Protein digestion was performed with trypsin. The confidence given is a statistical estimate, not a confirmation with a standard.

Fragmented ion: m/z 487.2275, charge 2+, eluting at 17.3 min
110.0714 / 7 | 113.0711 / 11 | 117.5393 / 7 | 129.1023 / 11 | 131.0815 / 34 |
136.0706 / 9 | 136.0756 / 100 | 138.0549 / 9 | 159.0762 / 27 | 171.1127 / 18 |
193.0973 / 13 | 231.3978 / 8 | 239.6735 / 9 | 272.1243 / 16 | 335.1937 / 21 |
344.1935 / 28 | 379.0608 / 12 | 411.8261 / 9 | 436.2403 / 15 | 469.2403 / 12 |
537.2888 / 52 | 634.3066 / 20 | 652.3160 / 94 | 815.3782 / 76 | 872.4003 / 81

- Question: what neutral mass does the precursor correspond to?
  972.440 Da = 2 × (m/z − 1.00728).

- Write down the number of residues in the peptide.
  9 amino acid residues.

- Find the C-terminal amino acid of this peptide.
  K, lysine.

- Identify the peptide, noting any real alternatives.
  TGYDTTSTK (confident)

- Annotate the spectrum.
  m/z 335.1937: y(3)
m/z 436.2403: y(4)
m/z 537.2888: y(5)
m/z 652.3160: y(6)
m/z 815.3782: y(7)
m/z 872.4003: y(8)
m/z 159.0762: b(2)
m/z 129.1023: y(1)-H2O
m/z 634.3066: y(6)-H2O
m/z 131.0815: a(2)
m/z 136.0756: imm Y

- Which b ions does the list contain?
  b2.

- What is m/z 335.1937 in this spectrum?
  The annotation at m/z 335.1937 is y(3), which stands for the last 3 residues (STK), charge 1+.